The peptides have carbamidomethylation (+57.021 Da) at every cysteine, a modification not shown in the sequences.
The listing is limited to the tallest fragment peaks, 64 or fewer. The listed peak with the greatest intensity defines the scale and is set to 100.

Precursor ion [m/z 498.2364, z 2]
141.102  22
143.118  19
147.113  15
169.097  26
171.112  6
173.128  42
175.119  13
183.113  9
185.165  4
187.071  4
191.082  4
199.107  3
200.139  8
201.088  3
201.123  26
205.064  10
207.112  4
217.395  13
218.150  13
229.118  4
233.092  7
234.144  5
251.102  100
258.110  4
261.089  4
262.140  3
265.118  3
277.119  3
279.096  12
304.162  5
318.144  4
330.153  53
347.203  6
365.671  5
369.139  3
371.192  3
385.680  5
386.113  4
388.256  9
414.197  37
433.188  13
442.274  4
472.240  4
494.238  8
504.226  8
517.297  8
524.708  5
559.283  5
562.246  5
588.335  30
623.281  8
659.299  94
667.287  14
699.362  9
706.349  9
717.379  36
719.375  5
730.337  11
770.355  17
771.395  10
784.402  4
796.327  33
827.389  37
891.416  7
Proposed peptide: DYEAEGIAK, 0.99
Molecular formula: C43H66N10O17
Theoretical neutral mass: 994.4607 Da
Error: -2.5 ppm
Matched intensity: 30%
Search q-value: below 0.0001
Residues the ladder does not order: D1-Y2, G6-I7
Ion assignments:
141.102  22 [?]
143.118  19 [?]
147.113  15 [y1]
169.097  26 [?]
171.112  6 [?]
173.128  42 [?]
175.119  13 [?]
183.113  9 [?]
185.165  4 [?]
187.071  4 [?]
191.082  4 [?]
199.107  3 [?]
200.139  8 [y2-H2O]
201.088  3 [?]
201.123  26 [y2-NH3]
205.064  10 [?]
207.112  4 [?]
217.395  13 [?]
218.150  13 [y2]
229.118  4 [?]
233.092  7 [?]
234.144  5 [?]
251.102  100 [a2]
258.110  4 [internal AEG]
261.089  4 [b2-H2O]
262.140  3 [?]
265.118  3 [?]
277.119  3 [?]
279.096  12 [b2]
304.162  5 [?]
318.144  4 [?]
330.153  53 [?]
347.203  6 [?]
365.671  5 [?]
369.139  3 [?]
371.192  3 [internal AEGI]
385.680  5 [?]
386.113  4 [?]
388.256  9 [y4]
414.197  37 [?]
433.188  13 [?]
442.274  4 [?]
472.240  4 [?]
494.238  8 [?]
504.226  8 [?]
517.297  8 [y5]
524.708  5 [?]
559.283  5 [?]
562.246  5 [?]
588.335  30 [y6]
623.281  8 [?]
659.299  94 [?]
667.287  14 [?]
699.362  9 [y7-H2O]
706.349  9 [?]
717.379  36 [y7]
719.375  5 [?]
730.337  11 [?]
770.355  17 [?]
771.395  10 [?]
784.402  4 [?]
796.327  33 [?]
827.389  37 [?]
891.416  7 [?]

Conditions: Source species: Bos taurus. Holstein bull calves were fed a high or moderate plane of nutrition for the first 12 weeks of life. Testes parenchyma proteomes were compared to see how early life nutrition affects testicular development. Recorded for this sample: material: testes parenchyma. Cleaved with trypsin. Fragmentation: HCD; instrument: Q Exactive.